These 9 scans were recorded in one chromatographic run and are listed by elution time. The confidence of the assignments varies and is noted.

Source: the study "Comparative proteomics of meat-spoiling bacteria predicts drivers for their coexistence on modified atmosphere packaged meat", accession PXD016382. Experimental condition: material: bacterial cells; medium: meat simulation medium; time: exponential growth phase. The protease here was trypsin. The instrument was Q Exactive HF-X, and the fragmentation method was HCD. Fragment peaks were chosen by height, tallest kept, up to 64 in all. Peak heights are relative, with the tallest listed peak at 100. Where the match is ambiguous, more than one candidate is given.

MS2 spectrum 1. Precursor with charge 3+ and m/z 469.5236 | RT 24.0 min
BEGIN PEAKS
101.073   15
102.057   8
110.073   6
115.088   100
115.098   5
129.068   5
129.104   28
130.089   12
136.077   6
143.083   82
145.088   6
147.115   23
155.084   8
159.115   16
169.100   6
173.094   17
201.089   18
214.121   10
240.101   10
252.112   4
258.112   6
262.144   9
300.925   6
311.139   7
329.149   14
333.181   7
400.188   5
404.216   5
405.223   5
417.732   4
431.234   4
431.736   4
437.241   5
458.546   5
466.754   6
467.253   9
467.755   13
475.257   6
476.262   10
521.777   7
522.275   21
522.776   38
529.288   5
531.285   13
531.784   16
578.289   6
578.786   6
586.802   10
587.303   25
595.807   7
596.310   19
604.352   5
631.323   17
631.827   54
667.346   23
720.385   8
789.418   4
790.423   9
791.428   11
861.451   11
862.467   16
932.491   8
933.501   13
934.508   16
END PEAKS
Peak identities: no ion series assigned
Assignment: no confident match

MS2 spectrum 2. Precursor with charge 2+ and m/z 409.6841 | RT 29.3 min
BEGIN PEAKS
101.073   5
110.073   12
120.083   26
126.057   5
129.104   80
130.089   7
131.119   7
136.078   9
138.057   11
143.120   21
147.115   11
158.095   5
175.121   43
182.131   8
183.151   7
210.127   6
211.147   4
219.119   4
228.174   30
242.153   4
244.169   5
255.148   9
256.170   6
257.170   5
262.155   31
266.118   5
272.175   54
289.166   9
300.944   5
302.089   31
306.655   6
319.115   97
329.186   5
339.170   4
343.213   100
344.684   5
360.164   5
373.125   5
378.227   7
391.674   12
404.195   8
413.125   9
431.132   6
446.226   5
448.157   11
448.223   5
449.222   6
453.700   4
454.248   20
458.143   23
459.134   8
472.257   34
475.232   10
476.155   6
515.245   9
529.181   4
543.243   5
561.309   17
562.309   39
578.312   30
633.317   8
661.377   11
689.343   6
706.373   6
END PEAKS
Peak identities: no ion series assigned
Assignment: unassigned

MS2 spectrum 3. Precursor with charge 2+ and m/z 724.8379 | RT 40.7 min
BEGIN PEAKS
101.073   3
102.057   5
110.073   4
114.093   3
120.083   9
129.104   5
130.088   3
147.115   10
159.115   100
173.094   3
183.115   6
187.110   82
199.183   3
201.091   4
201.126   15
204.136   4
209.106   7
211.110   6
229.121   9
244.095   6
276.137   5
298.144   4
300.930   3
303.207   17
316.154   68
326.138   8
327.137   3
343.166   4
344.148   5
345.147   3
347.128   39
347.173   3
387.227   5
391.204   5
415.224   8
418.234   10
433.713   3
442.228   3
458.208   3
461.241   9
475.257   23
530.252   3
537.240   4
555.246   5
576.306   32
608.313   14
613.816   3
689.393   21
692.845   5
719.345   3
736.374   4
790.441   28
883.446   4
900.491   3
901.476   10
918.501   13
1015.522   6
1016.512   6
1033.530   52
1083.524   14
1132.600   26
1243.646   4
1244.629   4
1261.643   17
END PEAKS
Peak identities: no ion series assigned
Assignment: no peptide assigned

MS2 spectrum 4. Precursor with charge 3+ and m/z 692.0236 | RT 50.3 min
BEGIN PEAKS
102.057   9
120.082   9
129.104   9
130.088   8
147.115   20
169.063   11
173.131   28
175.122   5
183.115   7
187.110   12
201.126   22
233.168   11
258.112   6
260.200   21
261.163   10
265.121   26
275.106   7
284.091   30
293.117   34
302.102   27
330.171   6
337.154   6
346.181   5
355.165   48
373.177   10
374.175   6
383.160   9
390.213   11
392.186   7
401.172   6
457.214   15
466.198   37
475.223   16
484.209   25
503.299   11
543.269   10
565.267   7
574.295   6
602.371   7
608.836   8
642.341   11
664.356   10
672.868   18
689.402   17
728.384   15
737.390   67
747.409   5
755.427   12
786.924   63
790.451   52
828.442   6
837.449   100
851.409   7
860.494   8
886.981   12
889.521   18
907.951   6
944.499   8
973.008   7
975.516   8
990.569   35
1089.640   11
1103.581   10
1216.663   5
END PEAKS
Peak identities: 147.12 -> y1 +K | 260.20 -> y2 +I | 786.92 -> y13++ | 837.45 -> y14++ +T | 886.98 -> y15++ +V | 944.50 -> y16++ +D | 973.01 -> y17++ +G | 302.10 -> b3 +EGD | 401.17 -> b4 +V | 129.10 -> y1-H2O | 130.09 -> y1-NH3 | 828.44 -> y14-H2O++ | 169.06 -> b2-H2O | 284.09 -> b3-H2O | 383.16 -> b4-H2O | 484.21 -> b5-H2O | 102.06 -> a1 | 373.18 -> a4
Assignment: EGDVTIEQLQDLSRDDIK
Reliability: 90%
Backbone bonds with an ion: 7 of 17 | Taxon: Leuconostoc gasicomitatum

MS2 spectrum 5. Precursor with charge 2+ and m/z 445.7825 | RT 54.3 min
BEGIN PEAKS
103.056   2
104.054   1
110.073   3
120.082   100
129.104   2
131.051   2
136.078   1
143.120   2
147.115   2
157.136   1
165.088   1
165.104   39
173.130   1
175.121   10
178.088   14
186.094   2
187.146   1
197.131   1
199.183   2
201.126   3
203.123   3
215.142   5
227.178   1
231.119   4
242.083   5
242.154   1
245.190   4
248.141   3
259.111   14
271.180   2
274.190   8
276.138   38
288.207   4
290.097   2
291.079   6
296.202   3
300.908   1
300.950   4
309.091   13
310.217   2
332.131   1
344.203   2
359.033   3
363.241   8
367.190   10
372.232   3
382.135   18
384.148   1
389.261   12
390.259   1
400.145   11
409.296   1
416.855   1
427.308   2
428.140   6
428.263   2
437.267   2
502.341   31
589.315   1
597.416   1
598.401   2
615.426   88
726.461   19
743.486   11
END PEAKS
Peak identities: 175.12 -> y1 +R | 288.21 -> y2 +L | 502.34 -> y4 +LT | 615.43 -> y5 +L | 743.49 -> y6 +Q | 276.14 -> b2 +FQ | 271.18 -> y2-NH3 | 372.23 -> y3-NH3 | 597.42 -> y5-H2O | 598.40 -> y5-NH3 | 726.46 -> y6-NH3 | 363.24 -> y6-H2O++ | 259.11 -> b2-NH3 | 248.14 -> a2 | 437.27 -> precursor-NH3++ | 187.15 -> internal LT-CO | 197.13 -> internal LT-H2O | 199.18 -> internal LL-CO | 215.14 -> internal LT | 227.18 -> internal LL | 242.15 -> internal QL | 120.08 -> immonium F
Assignment: FQLLTLR
Reliability: 80%

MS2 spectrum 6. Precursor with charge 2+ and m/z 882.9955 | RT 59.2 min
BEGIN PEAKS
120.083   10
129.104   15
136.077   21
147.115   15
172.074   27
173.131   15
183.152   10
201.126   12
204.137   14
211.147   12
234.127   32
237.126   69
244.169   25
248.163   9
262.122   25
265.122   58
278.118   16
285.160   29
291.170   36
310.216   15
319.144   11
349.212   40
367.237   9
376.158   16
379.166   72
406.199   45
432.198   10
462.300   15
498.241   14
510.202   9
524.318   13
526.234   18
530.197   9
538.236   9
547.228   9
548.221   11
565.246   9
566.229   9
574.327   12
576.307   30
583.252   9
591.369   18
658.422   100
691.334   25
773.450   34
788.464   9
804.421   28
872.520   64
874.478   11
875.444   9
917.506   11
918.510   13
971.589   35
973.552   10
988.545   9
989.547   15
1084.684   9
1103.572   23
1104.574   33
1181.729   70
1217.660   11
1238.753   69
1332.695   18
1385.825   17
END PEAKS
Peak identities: no ion series assigned
Assignment: not identified

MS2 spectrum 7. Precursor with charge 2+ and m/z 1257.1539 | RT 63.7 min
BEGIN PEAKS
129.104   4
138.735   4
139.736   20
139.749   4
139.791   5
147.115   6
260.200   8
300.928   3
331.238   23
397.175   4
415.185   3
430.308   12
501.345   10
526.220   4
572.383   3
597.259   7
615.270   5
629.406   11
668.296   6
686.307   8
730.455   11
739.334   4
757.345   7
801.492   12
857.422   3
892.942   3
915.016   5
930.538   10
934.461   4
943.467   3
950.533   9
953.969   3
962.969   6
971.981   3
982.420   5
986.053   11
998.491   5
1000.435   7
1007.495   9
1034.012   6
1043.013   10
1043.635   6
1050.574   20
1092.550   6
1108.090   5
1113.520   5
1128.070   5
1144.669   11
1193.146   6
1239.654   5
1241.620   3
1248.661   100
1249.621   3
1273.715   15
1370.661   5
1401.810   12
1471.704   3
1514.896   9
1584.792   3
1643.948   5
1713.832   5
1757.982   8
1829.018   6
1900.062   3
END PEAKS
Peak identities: no ion series assigned
Assignment: unassigned

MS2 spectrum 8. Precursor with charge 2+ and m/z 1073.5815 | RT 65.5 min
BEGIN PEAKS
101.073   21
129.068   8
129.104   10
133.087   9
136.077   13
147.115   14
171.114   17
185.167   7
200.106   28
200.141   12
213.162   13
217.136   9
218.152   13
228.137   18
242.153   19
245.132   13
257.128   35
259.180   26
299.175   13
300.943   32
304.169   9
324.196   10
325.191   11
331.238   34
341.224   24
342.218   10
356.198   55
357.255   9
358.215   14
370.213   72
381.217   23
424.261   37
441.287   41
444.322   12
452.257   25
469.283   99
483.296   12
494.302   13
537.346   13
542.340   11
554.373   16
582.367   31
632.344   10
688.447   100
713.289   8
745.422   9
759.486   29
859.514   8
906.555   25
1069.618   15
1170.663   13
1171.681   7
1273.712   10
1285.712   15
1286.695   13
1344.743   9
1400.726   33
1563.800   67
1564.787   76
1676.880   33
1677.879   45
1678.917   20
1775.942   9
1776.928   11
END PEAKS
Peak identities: no ion series assigned
Assignment: none found

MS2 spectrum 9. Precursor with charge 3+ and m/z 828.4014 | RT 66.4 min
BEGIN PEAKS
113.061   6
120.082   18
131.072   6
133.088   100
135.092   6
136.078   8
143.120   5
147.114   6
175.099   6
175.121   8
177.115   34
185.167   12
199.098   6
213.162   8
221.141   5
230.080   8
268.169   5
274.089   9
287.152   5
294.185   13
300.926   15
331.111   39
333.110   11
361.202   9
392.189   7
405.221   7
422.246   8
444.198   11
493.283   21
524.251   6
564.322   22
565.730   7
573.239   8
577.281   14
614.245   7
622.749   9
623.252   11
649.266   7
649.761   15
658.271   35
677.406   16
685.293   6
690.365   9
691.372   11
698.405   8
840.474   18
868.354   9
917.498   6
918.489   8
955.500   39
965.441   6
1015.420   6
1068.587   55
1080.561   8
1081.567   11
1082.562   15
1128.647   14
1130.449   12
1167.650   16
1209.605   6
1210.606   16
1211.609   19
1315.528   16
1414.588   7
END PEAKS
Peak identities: no ion series assigned
Assignment: not identified